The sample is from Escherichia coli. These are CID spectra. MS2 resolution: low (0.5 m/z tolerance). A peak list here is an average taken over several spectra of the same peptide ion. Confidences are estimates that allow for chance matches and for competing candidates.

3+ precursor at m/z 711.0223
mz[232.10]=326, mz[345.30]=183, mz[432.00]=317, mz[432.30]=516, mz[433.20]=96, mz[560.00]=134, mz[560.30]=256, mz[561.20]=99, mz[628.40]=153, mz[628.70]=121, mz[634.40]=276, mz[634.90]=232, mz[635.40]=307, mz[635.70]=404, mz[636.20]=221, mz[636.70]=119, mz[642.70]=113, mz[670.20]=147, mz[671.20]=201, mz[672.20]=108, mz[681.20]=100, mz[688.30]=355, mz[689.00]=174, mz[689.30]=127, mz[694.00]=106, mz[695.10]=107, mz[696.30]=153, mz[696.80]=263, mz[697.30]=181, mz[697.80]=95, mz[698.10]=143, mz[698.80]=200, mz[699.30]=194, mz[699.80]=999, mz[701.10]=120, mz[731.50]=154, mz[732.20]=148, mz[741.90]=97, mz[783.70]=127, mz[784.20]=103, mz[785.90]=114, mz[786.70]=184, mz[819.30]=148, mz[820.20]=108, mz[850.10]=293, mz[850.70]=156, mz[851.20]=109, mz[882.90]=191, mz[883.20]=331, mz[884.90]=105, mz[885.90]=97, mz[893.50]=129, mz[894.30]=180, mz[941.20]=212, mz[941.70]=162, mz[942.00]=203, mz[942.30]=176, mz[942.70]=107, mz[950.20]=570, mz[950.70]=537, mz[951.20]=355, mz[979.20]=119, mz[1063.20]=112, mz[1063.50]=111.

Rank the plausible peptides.
GKPVDDMLLVDEMQQSLGR (prob. 0.99)

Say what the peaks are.
232.10 y2, 345.30 y3, 432.30 y4, 433.20 y4 iso1, 560.30 y5, 561.20 y5 iso1, 688.30 y6, 695.10 y12^2+, 786.70 b14^2+, 819.30 y7, 850.70 b15^2+, 950.20 b17^2+, 979.20 b18^2+, 1063.50 y9

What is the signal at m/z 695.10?
The identity of the m/z 695.10 peak is y12^2+: the last 12 residues (LLVDEMQQSLGR), charge 2+.